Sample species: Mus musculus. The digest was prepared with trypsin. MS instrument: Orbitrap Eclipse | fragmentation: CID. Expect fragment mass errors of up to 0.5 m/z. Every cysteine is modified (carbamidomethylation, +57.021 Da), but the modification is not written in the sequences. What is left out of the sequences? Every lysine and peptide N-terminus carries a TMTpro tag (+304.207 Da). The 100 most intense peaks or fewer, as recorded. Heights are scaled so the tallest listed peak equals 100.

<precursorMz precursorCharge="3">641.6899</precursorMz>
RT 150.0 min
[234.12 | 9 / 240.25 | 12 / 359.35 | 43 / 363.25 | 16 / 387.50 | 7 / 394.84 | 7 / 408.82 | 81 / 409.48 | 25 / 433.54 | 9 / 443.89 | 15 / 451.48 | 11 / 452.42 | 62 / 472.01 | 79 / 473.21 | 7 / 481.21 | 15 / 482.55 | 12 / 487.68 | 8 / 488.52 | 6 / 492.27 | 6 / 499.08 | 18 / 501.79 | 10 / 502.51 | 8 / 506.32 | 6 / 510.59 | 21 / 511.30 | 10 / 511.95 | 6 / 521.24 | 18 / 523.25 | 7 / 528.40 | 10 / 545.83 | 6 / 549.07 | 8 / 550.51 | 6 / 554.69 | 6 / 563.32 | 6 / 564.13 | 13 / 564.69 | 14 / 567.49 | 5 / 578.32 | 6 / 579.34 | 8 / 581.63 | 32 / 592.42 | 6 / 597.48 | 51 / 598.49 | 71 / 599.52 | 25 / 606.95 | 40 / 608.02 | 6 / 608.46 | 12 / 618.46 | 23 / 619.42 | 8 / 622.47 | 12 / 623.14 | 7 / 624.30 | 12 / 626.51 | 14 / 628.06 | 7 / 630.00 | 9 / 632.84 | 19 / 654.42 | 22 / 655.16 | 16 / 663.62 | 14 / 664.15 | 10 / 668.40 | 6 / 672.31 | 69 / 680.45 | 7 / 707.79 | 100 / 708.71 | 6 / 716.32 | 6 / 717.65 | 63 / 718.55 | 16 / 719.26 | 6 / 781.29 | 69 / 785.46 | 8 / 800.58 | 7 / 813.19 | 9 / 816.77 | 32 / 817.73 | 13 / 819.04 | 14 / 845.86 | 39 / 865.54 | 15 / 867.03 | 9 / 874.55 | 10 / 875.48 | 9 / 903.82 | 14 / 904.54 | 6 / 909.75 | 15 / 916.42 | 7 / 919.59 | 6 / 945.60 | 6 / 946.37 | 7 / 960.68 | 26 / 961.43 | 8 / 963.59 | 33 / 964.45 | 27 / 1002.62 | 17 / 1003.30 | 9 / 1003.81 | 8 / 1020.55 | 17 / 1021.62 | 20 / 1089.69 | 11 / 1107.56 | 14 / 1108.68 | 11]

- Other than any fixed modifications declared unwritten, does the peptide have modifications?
  The answer is no.

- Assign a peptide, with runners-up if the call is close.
    SLIVVSGPWVAFEQS [99%]

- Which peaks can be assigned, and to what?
  234.12 y(2), 363.25 y(3), 472.01 b(7)-H2O++, 481.21 b(7)++, 492.27 y(4)-H2O, 563.32 y(5)-H2O, 581.63 y(5), 618.46 b(3), 619.42 b(3) isotope, 622.47 b(9)++, 672.31 b(10)++, 680.45 y(6), 707.79 b(11)++, 717.65 b(4), 718.55 b(4) isotope, 781.29 b(12)++, 816.77 b(5), 817.73 b(5) isotope, 845.86 b(13)++, 903.82 b(6), 909.75 b(14)++, 945.60 y(8)-H2O, 960.68 b(7), 963.59 y(8), 1020.55 y(9), 1107.56 y(10), 1108.68 y(10) isotope

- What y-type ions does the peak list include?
  y2, y3, y5, y6, y8, y9 and y10.

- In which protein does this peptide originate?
  Beta-crystallin B1 (Crybb1, Q9WVJ5), residues 91 to 105.